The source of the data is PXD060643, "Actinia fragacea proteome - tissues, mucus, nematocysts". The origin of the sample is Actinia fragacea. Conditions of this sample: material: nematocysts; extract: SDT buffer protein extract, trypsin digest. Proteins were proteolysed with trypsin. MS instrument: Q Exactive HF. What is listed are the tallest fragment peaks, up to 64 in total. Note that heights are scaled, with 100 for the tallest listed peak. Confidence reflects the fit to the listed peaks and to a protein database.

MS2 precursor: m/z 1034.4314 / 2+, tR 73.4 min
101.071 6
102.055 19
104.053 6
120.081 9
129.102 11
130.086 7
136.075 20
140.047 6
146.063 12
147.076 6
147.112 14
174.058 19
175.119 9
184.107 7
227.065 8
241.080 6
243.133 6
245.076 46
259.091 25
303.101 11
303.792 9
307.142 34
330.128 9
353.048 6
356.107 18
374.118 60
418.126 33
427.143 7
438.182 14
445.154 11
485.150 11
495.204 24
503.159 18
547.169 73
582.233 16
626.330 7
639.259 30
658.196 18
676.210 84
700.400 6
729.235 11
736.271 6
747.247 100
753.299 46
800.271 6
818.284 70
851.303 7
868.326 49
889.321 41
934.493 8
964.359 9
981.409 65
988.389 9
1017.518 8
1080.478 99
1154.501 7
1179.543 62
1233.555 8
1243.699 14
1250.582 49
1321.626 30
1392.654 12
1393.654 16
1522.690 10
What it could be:
* M(ox)EDEEPAAVVLDNGSGMC(cam)K | 65%
* M(ox)EDEEAPAVVLDNGSGMC(cam)K | 10%
Two adjacent residues could be the other way round.
Identified fragments, assuming the first: y1 147.11, y2 307.14, y3 438.18, y4 495.20, y5 582.23, y6 639.26, y7 753.30, y8 868.33, y9 981.41, y10 1080.48, y11 1179.54, y12 1250.58, y13 1321.63, b6 747.25, b7 818.28, b8 889.32, b9 988.39, y1-H2O 129.10, y1-NH3 130.09, y7-NH3 736.27, y8-NH3 851.30, y12-NH3 1233.56, b6-H2O 729.24, b7-H2O 800.27, internal ED-H2O 227.07, internal EE-H2O 241.08, internal ED 245.08, internal EE 259.09, internal EDE-H2O 356.11, internal EDE 374.12, internal EDEE 503.16, imm(E) 102.06, imm(M) 104.05